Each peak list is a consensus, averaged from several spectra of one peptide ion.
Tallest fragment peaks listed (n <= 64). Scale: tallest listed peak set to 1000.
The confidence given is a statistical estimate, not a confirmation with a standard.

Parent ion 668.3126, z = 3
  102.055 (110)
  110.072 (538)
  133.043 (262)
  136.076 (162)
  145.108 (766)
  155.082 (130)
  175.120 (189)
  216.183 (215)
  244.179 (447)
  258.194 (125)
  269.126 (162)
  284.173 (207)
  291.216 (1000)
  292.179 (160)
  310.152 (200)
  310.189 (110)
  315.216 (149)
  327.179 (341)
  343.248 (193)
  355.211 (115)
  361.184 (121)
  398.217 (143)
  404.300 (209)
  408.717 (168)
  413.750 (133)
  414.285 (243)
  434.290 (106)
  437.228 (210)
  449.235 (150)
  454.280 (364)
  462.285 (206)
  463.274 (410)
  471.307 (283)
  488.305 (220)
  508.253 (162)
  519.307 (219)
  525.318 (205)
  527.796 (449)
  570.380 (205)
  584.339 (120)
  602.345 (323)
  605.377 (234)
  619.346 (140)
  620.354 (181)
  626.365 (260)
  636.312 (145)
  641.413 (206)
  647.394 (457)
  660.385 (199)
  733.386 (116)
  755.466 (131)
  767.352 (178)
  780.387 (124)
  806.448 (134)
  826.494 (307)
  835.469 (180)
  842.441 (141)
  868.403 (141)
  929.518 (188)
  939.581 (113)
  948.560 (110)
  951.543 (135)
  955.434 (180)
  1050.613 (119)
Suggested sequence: (+144.10)-VAFGTC(+57.02)PGNSTMQFGER (0.99)
Monoisotopic mass: 2001.9159 Da
Share of listed intensity explained: 31%
Cleavages seen: 13 of 16
Annotated peaks: 145.108 [tag ion] | 244.179 [b1] | 602.345 [b5-H2O] | 133.043 [imm(C(cam))] | 519.307 [b4] | 216.183 [a1] | 462.285 [b3] | 175.120 [y1] | 620.354 [b5] | 955.434 [y8] | 767.352 [y6] | 269.126 [internal PGN] | 508.253 [y4] | 315.216 [b2] | 636.312 [y5] | 868.403 [y7] | 780.387 [b6] | 361.184 [y3] | 102.055 [imm(E)] | 434.290 [a3]

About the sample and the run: The sample under study is from Plasmodium falciparum. Fragmentation: HCD.